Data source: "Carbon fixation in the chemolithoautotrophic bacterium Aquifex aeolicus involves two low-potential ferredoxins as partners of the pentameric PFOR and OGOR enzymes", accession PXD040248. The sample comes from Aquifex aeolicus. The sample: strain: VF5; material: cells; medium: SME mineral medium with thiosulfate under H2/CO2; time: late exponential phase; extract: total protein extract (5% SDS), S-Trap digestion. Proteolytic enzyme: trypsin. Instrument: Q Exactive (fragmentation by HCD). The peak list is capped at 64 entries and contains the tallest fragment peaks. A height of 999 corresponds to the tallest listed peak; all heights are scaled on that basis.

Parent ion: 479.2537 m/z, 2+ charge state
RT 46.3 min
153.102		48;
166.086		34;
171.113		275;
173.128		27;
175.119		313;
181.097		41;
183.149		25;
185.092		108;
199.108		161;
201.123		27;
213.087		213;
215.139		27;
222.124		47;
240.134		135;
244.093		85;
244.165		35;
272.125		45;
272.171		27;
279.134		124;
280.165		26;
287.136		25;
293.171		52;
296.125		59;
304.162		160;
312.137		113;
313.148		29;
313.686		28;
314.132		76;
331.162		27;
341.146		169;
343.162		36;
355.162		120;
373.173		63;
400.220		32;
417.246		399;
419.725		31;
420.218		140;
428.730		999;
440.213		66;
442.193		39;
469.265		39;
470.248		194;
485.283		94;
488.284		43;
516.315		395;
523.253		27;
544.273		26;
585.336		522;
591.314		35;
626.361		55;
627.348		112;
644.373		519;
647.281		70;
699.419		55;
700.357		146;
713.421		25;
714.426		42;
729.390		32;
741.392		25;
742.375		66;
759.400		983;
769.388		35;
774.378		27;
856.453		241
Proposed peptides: {"TPDQVLER": "very strong, 99%"}
Mods: none
Chemical formula: C40H68N12O15
Precursor mass error: +0.1 ppm
Explained intensity: 73%
Bonds covered: 7 of 7
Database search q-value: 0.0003
Taxon: Aquifex aeolicus
Measured neutral mass: 956.493 Da
Peptide ends: one end was not made by the enzyme
Stretches of unproven order: none
Assignments:
153.102		48 n/a;
166.086		34 n/a;
171.113		275 a2;
173.128		27 n/a;
175.119		313 y1;
181.097		41 b2-H2O;
183.149		25 n/a;
185.092		108 internal PD-CO;
199.108		161 b2;
201.123		27 n/a;
213.087		213 internal PD;
215.139		27 n/a;
222.124		47 n/a;
240.134		135 n/a;
244.093		85 internal DQ;
244.165		35 n/a;
272.125		45 n/a;
272.171		27 n/a;
279.134		124 n/a;
280.165		26 n/a;
287.136		25 y2-NH3;
293.171		52 n/a;
296.125		59 b3-H2O;
304.162		160 y2;
312.137		113 n/a;
313.148		29 n/a;
313.686		28 y5-H2O++;
314.132		76 b3;
331.162		27 n/a;
341.146		169 internal PDQ;
343.162		36 internal DQV;
355.162		120 n/a;
373.173		63 n/a;
400.220		32 y3-NH3;
417.246		399 y3;
419.725		31 y7-H2O++;
420.218		140 y7-NH3++;
428.730		999 y7++;
440.213		66 internal PDQV;
442.193		39 b4;
469.265		39 n/a;
470.248		194 precursor-H2O++;
485.283		94 n/a;
488.284		43 n/a;
516.315		395 y4;
523.253		27 b5-H2O;
544.273		26 n/a;
585.336		522 n/a;
591.314		35 n/a;
626.361		55 y5-H2O;
627.348		112 y5-NH3;
644.373		519 y5;
647.281		70 n/a;
699.419		55 n/a;
700.357		146 n/a;
713.421		25 n/a;
714.426		42 n/a;
729.390		32 n/a;
741.392		25 y6-H2O;
742.375		66 y6-NH3;
759.400		983 y6;
769.388		35 n/a;
774.378		27 n/a;
856.453		241 y7